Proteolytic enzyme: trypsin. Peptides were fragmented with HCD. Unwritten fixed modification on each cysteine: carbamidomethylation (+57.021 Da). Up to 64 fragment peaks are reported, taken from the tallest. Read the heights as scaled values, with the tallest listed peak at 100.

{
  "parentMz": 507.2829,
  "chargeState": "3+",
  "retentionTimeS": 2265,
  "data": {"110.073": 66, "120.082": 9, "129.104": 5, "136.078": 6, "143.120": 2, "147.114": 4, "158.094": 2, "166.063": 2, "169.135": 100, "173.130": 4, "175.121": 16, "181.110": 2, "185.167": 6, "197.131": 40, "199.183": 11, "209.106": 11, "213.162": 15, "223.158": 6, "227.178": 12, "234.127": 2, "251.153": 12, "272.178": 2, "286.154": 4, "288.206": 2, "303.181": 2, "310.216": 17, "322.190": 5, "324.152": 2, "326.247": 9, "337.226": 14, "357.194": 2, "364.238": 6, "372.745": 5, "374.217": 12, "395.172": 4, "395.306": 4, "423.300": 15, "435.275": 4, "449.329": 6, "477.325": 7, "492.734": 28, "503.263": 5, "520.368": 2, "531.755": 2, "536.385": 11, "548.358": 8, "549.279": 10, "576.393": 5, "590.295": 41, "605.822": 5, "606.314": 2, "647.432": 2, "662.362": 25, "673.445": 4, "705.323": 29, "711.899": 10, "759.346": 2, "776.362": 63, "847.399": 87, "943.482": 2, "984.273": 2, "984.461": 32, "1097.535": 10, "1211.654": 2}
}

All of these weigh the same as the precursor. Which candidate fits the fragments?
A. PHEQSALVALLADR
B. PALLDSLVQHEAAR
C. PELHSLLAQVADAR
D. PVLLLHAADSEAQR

D
Matching the b and y ions to the spectrum gives 2 for A, 2 for B, 2 for C and 22 for D.

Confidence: 0.99
Peak annotations: [(110.073, "imm(H)"), (158.094, "y1-NH3"), (169.135, "a2"), (175.121, "y1"), (181.110, "internal HA-CO"), (185.167, "internal VL-CO"), (197.131, "b2"), (199.183, "internal LL-CO"), (209.106, "internal HA"), (213.162, "internal VL"), (223.158, "internal LH-CO"), (227.178, "internal LL"), (251.153, "internal LH"), (286.154, "y2-NH3"), (303.181, "y2"), (310.216, "b3"), (322.190, "internal LHA"), (326.247, "internal VLL"), (337.226, "b6(2+)"), (357.194, "y3-NH3"), (364.238, "internal LLH"), (372.745, "b7(2+)"), (374.217, "y3"), (395.172, "internal HAAD"), (395.306, "a4"), (423.300, "b4"), (435.275, "internal LLHA"), (477.325, "internal LLLH"), (492.734, "y9(2+)"), (503.263, "y4"), (536.385, "b5"), (549.279, "y10(2+)"), (590.295, "y5"), (605.822, "y11(2+)"), (662.362, "y12(2+)"), (673.445, "b6"), (705.323, "y6"), (711.899, "y13(2+)"), (776.362, "y7"), (847.399, "y8"), (984.461, "y9"), (1097.535, "y10")]